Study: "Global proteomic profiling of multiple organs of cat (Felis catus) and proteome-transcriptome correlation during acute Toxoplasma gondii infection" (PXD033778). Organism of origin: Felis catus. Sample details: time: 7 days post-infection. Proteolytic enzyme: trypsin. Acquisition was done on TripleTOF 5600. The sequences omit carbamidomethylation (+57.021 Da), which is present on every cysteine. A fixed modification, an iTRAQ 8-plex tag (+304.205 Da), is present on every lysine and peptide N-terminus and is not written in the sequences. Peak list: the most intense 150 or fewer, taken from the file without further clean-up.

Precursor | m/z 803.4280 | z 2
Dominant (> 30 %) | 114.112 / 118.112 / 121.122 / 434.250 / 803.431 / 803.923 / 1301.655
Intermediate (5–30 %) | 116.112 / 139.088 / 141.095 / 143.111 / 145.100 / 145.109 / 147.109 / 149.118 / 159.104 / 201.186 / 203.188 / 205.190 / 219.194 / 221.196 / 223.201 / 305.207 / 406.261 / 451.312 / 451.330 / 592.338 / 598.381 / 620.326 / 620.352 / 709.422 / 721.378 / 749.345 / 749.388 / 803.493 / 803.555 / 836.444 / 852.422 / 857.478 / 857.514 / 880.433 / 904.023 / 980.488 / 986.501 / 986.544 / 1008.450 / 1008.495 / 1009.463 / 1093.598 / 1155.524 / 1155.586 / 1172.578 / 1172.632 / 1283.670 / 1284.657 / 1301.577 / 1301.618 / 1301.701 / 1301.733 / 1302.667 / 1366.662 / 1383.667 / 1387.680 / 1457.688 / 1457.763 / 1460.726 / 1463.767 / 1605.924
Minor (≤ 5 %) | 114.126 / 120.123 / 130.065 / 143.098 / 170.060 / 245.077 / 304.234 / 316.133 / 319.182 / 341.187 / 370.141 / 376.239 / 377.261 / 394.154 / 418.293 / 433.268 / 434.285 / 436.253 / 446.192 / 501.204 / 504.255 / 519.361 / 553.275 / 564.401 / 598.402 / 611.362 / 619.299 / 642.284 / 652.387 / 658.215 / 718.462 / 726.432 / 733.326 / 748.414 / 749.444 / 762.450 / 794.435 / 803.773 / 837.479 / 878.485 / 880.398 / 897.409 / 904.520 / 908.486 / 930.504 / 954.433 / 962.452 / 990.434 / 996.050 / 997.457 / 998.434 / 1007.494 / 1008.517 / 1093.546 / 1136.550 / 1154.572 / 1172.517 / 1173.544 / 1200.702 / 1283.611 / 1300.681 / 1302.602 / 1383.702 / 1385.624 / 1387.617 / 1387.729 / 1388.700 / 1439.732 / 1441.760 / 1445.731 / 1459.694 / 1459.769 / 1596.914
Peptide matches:
1. EWEMQFK (99%)
Modified residues: only the fixed ones
Monoisotopic mass: 1604.8482 Da
Backbone bonds with an ion: 6 of 6
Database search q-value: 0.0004
Protein match: Cytochrome b5 heme-binding domain-containing protein (PGRMC2, A0ABI7XCH6)
Observed mass: 1604.841 Da
Fragment assignments: 118.11: tag reporter | 121.12: tag reporter | 434.25: b1 | 114.11: tag reporter | 116.11: tag reporter | 749.39: b3 | 1172.58: y6 | 451.31: y1 | 1155.52: b6 | 857.48: y4 | 880.43: b4 | 620.33: b2 | 598.38: y2 | 709.42: y3-NH3 | 986.54: y5 | 305.21: tag ion | 721.38: a3 | 1008.50: b5 | 1155.59: y6-NH3 | 406.26: a1 | 592.34: a2 | 794.44: prec-H2O^2 | 434.29: y1-NH3 | 726.43: y3 | 1154.57: y6-H2O